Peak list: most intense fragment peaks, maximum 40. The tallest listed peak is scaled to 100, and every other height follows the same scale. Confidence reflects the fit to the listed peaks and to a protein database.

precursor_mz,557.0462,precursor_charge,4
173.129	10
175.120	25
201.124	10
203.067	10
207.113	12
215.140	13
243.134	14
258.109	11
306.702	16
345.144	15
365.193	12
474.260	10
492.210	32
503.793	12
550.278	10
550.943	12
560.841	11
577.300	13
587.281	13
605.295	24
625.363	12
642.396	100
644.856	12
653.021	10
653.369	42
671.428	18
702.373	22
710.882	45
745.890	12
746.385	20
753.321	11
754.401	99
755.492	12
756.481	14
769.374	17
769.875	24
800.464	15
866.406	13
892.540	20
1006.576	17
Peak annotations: y1 at 175.120, y5 at 642.396, y7 at 892.540, y8 at 1006.576, y8++ at 503.793, y11++ at 653.369, y12++ at 710.882, y12+++ at 474.260, y13++ at 754.401, b4 at 492.210, b5 at 605.295, y5-NH3 at 625.363, y11-NH3++ at 644.856, y12-NH3++ at 702.373, y13-NH3++ at 745.890, b5-H2O at 587.281, a2 at 207.113, a5 at 577.300, int(LS-CO) at 173.129, int(LS) at 201.124, int(SN(+0.98)) at 203.067, int(EL-CO) at 215.140, int(EL) at 243.134, int(QE) at 258.109, int(SQE) at 345.144, int(LNH) at 365.193, y13-NH3++ M+1 at 746.385
Suggested sequence: FSQELLSN(+0.98)GELNHLPLKER
Confidence in the match: almost certain
Not ruled out: none in contention
Chemical formula: C98H157N27O32 | Error: +3.1 ppm | Intensity explained: 78%

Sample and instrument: Sample origin: Homo sapiens. Sample conditions: treatment: SP1 motif DNA; method: label-free; digestion: trypsin and LysC. The proteins had been digested by trypsin. The experiment used HCD for fragmentation.